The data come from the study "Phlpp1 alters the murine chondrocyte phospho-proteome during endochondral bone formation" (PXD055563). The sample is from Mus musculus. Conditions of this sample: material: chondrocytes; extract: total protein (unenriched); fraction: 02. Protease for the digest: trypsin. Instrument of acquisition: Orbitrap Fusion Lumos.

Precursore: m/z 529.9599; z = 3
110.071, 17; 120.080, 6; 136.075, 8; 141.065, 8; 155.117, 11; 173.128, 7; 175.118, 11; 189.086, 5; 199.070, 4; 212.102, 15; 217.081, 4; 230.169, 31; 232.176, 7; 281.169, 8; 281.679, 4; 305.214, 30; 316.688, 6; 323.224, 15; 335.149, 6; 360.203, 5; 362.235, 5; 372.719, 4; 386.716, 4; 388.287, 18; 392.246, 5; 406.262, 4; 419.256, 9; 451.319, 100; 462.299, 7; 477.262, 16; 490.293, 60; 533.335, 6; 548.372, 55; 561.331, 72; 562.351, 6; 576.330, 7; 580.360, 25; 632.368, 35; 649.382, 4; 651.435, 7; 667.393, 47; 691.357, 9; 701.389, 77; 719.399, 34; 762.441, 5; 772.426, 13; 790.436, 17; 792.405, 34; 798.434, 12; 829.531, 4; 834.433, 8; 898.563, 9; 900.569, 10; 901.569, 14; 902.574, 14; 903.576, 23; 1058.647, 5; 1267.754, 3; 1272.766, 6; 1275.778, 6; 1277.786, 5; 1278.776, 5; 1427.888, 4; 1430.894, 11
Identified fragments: {"189.086": "internal SE-CO", "199.070": "internal SE-H2O", "217.081": "internal SE", "281.679": "y2-H2O 2+", "305.214": "intact tag", "362.235": "b1", "419.256": "b2", "451.319": "y1", "462.299": "a3", "490.293": "b3", "533.335": "a4", "561.331": "b4", "562.351": "y2-H2O", "580.360": "y2", "632.368": "b5", "649.382": "y3-H2O", "667.393": "y3", "701.389": "b6-H2O", "719.399": "b6", "762.441": "a7", "772.426": "b7-H2O", "790.436": "b7", "798.434": "y4"}
Best match: (tmtpro)-GGAAASAMSEK(tmtpro)
Estimated confidence: 0.99
PTMs: a TMTpro tag on the N-terminus and a TMTpro tag on K11
Elemental formula: C54[13C]14H116N14[15N]4O22S
Intensity explained: 56%
Bond coverage: 10 of 10
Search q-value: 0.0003
Species: Mus musculus
Neutral mass: 1586.858 Da
Order not shown by the fragments: none